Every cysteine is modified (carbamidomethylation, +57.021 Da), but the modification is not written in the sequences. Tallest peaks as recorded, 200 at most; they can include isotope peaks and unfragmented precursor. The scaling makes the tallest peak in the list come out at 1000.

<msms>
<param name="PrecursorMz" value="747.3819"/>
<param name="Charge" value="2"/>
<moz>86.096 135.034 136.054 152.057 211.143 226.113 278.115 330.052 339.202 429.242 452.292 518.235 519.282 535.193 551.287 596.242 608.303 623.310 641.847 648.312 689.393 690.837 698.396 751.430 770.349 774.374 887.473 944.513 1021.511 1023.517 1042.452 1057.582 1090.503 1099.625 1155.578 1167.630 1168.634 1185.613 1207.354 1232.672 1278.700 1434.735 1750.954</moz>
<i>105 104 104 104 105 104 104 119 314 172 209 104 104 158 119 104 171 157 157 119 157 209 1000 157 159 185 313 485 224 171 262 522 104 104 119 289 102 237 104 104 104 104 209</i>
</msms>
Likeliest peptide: LPQLGIEFS[+79.9663]GPGAK
ID confidence: very high
PTMs: phosphorylation on S9; Chemical formula: C65H105N16O22P; Monoisotopic mass: 1492.7327 Da; Precursor mass error: +11.1 ppm; Explained intensity: 50%; Bonds covered: 7 of 13; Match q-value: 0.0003; Source protein: Stringent starvation protein A (sspA, P0ACA5); Taxon: Escherichia coli
Peak identities: 698.396 is prec-H3PO4++; 1057.582 is y11-H3PO4; 339.202 is b3; 887.473 is y9-H3PO4; 1042.452 is y10; 1185.613 is y12-H3PO4; 452.292 is b4; 690.837 is y13++; 774.374 is y8-H3PO4; 429.242 is y5; 641.847 is y13-H3PO4++; 751.430 is b7; 86.096 is imm. L/I; 211.143 is b2; 596.242 is y6

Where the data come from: Derived from Escherichia coli. enzyme=trypsin. Instrument | TripleTOF 5600.